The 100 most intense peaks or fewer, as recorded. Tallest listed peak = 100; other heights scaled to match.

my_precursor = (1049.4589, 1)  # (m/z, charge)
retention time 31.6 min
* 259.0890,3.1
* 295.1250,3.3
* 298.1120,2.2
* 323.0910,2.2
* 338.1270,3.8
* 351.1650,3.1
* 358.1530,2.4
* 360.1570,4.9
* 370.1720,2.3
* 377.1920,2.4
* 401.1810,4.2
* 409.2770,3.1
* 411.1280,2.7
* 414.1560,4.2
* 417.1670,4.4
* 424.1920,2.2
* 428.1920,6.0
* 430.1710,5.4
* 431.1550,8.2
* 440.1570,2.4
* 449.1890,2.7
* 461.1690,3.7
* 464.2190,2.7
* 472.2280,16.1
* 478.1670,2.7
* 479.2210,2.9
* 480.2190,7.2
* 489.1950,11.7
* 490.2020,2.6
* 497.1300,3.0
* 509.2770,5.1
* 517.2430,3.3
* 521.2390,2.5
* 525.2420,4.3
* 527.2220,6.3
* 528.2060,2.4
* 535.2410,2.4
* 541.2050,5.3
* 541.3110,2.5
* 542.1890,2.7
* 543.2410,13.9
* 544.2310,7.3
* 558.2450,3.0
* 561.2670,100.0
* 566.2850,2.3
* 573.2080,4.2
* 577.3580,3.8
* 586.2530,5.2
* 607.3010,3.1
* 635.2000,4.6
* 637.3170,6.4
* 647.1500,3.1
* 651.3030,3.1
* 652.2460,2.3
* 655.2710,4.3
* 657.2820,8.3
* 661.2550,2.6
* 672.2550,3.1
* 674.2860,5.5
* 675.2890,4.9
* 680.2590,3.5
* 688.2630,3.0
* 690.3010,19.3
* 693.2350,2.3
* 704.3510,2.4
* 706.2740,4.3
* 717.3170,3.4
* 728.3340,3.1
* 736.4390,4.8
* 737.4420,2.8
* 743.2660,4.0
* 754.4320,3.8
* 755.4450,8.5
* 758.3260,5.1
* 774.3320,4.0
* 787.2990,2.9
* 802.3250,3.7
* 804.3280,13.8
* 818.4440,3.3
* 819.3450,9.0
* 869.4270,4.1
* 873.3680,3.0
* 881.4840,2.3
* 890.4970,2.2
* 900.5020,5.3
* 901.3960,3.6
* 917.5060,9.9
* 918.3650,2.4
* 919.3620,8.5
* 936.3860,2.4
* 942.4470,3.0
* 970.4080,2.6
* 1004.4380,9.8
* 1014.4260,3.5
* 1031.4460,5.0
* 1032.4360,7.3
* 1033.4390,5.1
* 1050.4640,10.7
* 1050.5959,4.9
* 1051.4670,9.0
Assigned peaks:
y3 +MNL	377.1920
y4 +S	464.2190
y5 +P	561.2670
y6 +E	690.3010
y7 +E	819.3450
b3 +MVE	360.1570
b4 +E	489.1950
b5 +P	586.2530
b7 +SM	804.3280
b8 +N	918.3650
y5-H2O	543.2410
y5-NH3	544.2310
y7-NH3	802.3250
y8-NH3	901.3960
b6-H2O	655.2710
precursor-H2O	1031.4460
precursor-NH3	1032.4360
internal-VEE	358.1530
internal-PSMN	430.1710
b4 13C	490.2020
precursor-NH3 13C	1033.4390
Peptide: MVEEPSMNL [0.99]
Modifications: none
Error: -5.0 ppm
Share of listed intensity explained: 41%
Backbone bonds with an ion: 7 of 8
Organism: Homo sapiens
Precursor neutral mass: 1048.452 Da
Residues whose order the peaks leave open: M1-V2

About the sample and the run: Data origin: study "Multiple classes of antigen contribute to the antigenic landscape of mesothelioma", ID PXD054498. Organism: Homo sapiens. Conditions of this sample: material: pleural effusion cells; clinical group: epithelioid malignant pleural mesothelioma; extract: HLA class I peptides (W6/32 immunoprecipitation). Measurement was carried out with no protease digestion. For these measurements the instrument was Bruker Daltonics timsTOF series.